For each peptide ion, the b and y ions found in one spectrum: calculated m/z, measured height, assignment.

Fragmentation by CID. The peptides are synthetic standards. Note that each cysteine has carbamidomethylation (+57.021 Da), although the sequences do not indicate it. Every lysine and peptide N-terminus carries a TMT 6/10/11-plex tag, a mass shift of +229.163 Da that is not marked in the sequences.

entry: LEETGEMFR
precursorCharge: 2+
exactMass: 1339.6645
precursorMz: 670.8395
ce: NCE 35
mz: [322.187, 343.254, 370.673, 453.228, 472.297, 582.270, 601.339, 639.292, 702.387, 740.340, 759.409, 869.382, 888.451, 998.425, 1019.492, 1166.560]
height: [40, 300, 20, 699, 380, 10, 470, 190, 90, 639, 120, 340, 999, 400, 539, 320]
ion: ["y2", "b1", "y6++", "y3", "b2", "y4", "b3", "y5", "b4", "y6", "b5", "y7", "b6", "y8", "b7", "b8"]

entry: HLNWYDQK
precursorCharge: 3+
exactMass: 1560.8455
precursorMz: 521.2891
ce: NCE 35
mz: [252.671, 297.682, 310.184, 367.229, 376.276, 390.721, 472.253, 480.313, 484.756, 504.334, 529.766, 541.777, 593.796, 594.356, 598.319, 619.361, 780.435, 782.425, 943.499, 968.504, 1058.526]
height: [40, 140, 80, 70, 609, 989, 250, 90, 90, 440, 350, 20, 210, 539, 20, 999, 270, 230, 70, 20, 40]
ion: ["y2++", "b3++", "y3++", "b1", "y1", "b4++", "b5++", "b2", "y5++", "y2", "b6++", "y6++", "b7++", "b3", "y7++", "y3", "b4", "y4", "b5", "y5", "b6"]

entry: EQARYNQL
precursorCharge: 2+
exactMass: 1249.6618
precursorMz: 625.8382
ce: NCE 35
mz: [260.160, 357.708, 359.213, 439.240, 446.735, 487.271, 496.262, 537.267, 558.308, 560.291, 693.368, 714.410, 764.405, 877.473, 892.464, 991.516]
height: [19, 132, 207, 57, 38, 151, 302, 57, 132, 999, 57, 75, 94, 38, 207, 38]
ion: ["y2", "b4++", "b1", "b5++", "y7++", "b2", "b6++", "y4", "b3", "b7++", "y5", "b4", "y6", "b5", "y7", "b6"]

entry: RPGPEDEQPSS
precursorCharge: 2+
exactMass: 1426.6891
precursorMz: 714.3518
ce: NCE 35
mz: [290.135, 383.724, 386.271, 418.193, 441.238, 505.759, 540.346, 547.236, 569.788, 618.315, 637.398, 662.263, 766.441, 881.468, 888.358, 1010.510, 1042.432, 1138.569]
height: [230, 110, 210, 10, 999, 290, 40, 30, 719, 220, 20, 410, 90, 420, 20, 140, 220, 440]
ion: ["y3", "b5++", "b1", "y4", "b6++", "b7++", "b3", "y5", "b8++", "b9++", "b4", "y6", "b5", "b6", "y8", "b7", "y10", "b8"]

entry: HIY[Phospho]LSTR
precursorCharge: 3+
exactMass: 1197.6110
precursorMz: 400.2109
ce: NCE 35
mz: [175.119, 184.118, 240.660, 276.167, 362.175, 363.199, 367.229, 416.702, 418.717, 462.233, 476.283, 480.313, 512.757, 719.312, 723.343, 832.396]
height: [60, 30, 30, 50, 919, 370, 999, 729, 80, 20, 649, 240, 10, 350, 50, 20]
ion: ["y1", "b1++", "b2++", "y2", "b3++", "y3", "b1", "y6++", "b4++", "b5++", "y4", "b2", "b6++", "y5", "b3", "y6"]

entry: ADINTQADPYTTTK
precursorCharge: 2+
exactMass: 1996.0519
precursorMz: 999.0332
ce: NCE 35
mz: [376.276, 416.234, 477.323, 529.318, 578.371, 643.361, 679.419, 744.409, 842.482, 872.468, 939.535, 943.505, 1054.562, 1058.532, 1125.599, 1253.657, 1318.648, 1354.705, 1419.695, 1468.748, 1581.832, 1621.791, 1696.859]
height: [60, 110, 30, 40, 50, 50, 50, 40, 20, 70, 999, 90, 70, 909, 70, 30, 40, 40, 20, 60, 60, 20, 20]
ion: ["y1", "b2", "y2", "b3", "y3", "b4", "y4", "b5", "y5", "b6", "y6", "b7", "y7", "b8", "y8", "y9", "b10", "y10", "b11", "y11", "y12", "b13", "y13"]

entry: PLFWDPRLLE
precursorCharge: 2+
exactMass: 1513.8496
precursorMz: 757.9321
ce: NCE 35
mz: [440.307, 587.375, 627.382, 627.863, 684.406, 888.482]
height: [10, 20, 999, 490, 20, 849]
ion: ["b2", "b3", "y5", "b8++", "b9++", "b5"]

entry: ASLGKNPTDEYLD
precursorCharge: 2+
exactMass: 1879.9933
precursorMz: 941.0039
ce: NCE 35
mz: [301.207, 388.239, 501.323, 515.326, 558.345, 563.853, 614.377, 671.890, 736.411, 817.943, 852.362, 874.485, 915.603, 1029.646, 1342.773, 1380.684, 1493.769, 1580.801]
height: [20, 30, 40, 70, 10, 10, 40, 999, 480, 589, 60, 490, 40, 110, 10, 30, 10, 30]
ion: ["b1", "b2", "b3", "b6++", "b4", "b7++", "b8++", "b9++", "b10++", "b11++", "y7", "b12++", "b5", "b6", "b9", "y10", "y11", "y12"]

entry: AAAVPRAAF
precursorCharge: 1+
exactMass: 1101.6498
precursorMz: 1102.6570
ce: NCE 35
mz: [372.244, 443.282, 542.350, 561.314, 639.403, 660.383, 731.420, 795.504, 802.457, 866.541, 937.578]
height: [240, 709, 999, 240, 10, 50, 70, 230, 60, 100, 240]
ion: ["b2", "b3", "b4", "y5", "b5", "y6", "y7", "b6", "y8", "b7", "b8"]

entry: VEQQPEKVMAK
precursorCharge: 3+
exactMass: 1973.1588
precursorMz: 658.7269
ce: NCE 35
mz: [329.239, 376.276, 447.313, 458.281, 517.843, 578.353, 582.365, 586.340, 630.891, 649.379, 677.422, 694.920, 698.914, 714.398, 758.950, 764.434, 799.952, 811.451, 823.471, 940.494, 1034.680, 1163.722, 1260.775]
height: [152, 474, 305, 271, 356, 508, 102, 440, 847, 999, 237, 135, 305, 356, 305, 254, 186, 34, 593, 237, 51, 271, 102]
ion: ["b1", "y1", "y2", "b2", "y5++", "y3", "y6++", "b3", "y7++", "b7++", "y4", "y8++", "b8++", "b4", "y9++", "b9++", "b10++", "b5", "y10++", "b6", "y5", "y6", "y7"]

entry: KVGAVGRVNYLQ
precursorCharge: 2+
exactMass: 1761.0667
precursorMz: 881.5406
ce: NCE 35
mz: [563.877, 587.428, 588.330, 613.411, 670.432, 686.497, 743.518, 751.964, 792.436, 808.506, 814.555, 849.458, 913.624, 948.526, 970.645, 1019.563, 1076.585, 1175.653, 1502.921, 1616.005]
height: [100, 230, 50, 20, 440, 100, 300, 539, 30, 999, 80, 340, 90, 40, 30, 20, 170, 220, 10, 20]
ion: ["b7++", "b1", "y11++", "b8++", "b9++", "b2", "b3", "b10++", "y6", "b11++", "b4", "y7", "b5", "y8", "b6", "y9", "y10", "y11", "b10", "b11"]

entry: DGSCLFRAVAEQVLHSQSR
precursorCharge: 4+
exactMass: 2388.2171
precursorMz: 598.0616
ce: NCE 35
mz: [243.133, 262.151, 307.654, 345.197, 364.196, 390.210, 413.730, 418.558, 442.237, 477.242, 489.251, 494.271, 533.271, 542.281, 543.294, 568.790, 577.799, 614.300, 618.324, 627.333, 638.335, 649.281, 653.842, 662.852, 663.343, 667.346, 682.350, 718.364, 727.385, 739.042, 740.903, 762.365, 782.393, 814.437, 826.453, 831.927, 888.469, 1023.021]
height: [10, 20, 110, 20, 80, 40, 20, 10, 20, 400, 70, 10, 110, 20, 50, 110, 220, 500, 200, 20, 170, 50, 260, 30, 20, 80, 50, 270, 250, 70, 10, 50, 999, 10, 50, 699, 390, 10]
ion: ["y6+++", "y2", "y5++", "b1", "y6++", "y3", "y7++", "y11+++", "y12+++", "y4", "b3", "y13+++", "b7++", "y9++", "y14+++", "b8++", "y10++", "y5", "b9++", "y11++", "b15+++", "b4", "b10++", "y12++", "y17+++", "b16+++", "y18+++", "b11++", "y6", "b18+++", "y13++", "b5", "b12++", "y14++", "y7", "b13++", "b14++", "y18++"]